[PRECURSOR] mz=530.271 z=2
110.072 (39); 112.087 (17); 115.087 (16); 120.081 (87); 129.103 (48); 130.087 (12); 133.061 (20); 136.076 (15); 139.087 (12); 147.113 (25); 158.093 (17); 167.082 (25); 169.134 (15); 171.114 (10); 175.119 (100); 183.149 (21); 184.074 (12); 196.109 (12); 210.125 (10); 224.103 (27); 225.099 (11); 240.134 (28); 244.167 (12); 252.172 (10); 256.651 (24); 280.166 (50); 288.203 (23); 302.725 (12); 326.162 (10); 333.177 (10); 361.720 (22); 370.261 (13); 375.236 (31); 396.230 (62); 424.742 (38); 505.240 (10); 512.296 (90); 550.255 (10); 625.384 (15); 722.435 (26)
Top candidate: LGS(ph)PIHSIR
Estimated probability: 0.99
Modified residues: phosphorylation on S3; Monoisotopic mass: 1058.5274 Da; Bonds covered: 7 of 8; From protein: WD domain-containing protein (NCU03668, Q1K814); Location: 156-164; Species: Neurospora crassa; Order taken from the database: L1-G2
Peak assignments: imm(H) at 110.072, imm(R-NH3) at 112.087, y1-NH3 at 158.093, b2 at 171.114, y1 at 175.119, HS internal at 225.099, b3-H3PO4 at 240.134, y4++ at 256.651, y2 at 288.203, y6++ at 361.720, y3 at 375.236, y7-H3PO4++ at 396.230, y8-H3PO4++ at 424.742, y4 at 512.296, y5 at 625.384, y6 at 722.435

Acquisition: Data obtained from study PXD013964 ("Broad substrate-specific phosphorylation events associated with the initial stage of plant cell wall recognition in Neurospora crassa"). Sample: Neurospora crassa. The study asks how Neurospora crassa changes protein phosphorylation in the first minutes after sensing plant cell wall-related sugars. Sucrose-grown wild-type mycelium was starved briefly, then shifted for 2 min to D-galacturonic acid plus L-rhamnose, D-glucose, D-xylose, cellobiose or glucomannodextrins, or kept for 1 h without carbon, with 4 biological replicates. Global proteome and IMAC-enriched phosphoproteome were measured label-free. Digestion: trypsin. Measurements were performed with Q Exactive as the instrument.